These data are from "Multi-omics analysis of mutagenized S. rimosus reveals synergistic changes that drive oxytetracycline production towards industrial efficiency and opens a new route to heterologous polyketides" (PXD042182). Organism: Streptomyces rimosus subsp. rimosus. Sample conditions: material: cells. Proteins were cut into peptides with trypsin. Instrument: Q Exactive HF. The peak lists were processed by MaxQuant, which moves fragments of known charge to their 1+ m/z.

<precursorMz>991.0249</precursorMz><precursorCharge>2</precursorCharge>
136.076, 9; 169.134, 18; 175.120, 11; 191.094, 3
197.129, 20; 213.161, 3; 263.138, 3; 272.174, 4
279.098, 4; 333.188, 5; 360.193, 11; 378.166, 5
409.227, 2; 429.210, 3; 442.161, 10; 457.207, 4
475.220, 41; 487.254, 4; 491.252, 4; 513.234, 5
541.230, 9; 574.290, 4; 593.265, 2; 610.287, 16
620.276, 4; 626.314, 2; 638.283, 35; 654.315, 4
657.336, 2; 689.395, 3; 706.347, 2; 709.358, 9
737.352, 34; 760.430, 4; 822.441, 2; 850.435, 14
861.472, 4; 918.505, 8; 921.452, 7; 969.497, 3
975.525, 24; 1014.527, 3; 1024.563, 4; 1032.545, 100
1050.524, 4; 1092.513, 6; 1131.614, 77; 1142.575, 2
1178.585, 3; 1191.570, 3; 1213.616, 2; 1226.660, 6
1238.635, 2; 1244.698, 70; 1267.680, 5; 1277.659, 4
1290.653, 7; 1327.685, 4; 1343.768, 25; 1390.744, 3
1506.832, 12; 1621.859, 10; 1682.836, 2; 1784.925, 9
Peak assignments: [(175.120, "y1+"), (333.188, "y3+"), (689.395, "y7+"), (760.430, "y8+"), (918.505, "y10+"), (975.525, "y11+"), (1032.545, "y12+"), (1131.614, "y13+"), (1244.698, "y14+"), (1343.768, "y15+"), (1506.832, "y16+"), (1621.859, "y17+"), (1784.925, "y18+"), (197.129, "b2+"), (360.193, "b3+"), (475.220, "b4+"), (638.283, "b5+"), (737.352, "b6+"), (850.435, "b7+"), (1014.527, "y12-H2O+"), (457.207, "b4-H2O+"), (620.276, "b5-H2O+"), (169.134, "a2+"), (610.287, "a5+"), (709.358, "a6+"), (822.441, "a7+"), (213.161, "int(VI)"), (263.138, "int(VY)"), (279.098, "int(YD)"), (378.166, "int(VYD)"), (442.161, "int(YDY)"), (491.252, "int(DYVI)"), (541.230, "int(VYDY)"), (136.076, "imm Y")]
Sequence: PVYDYVIVGGGTAGSVIASR
Confidence: 0.99
Monoisotopic mass: 1980.0316 Da | Precursor mass error: +1.8 ppm | Matched intensity: 85% | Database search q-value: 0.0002 | Neutral mass: 1980.035 Da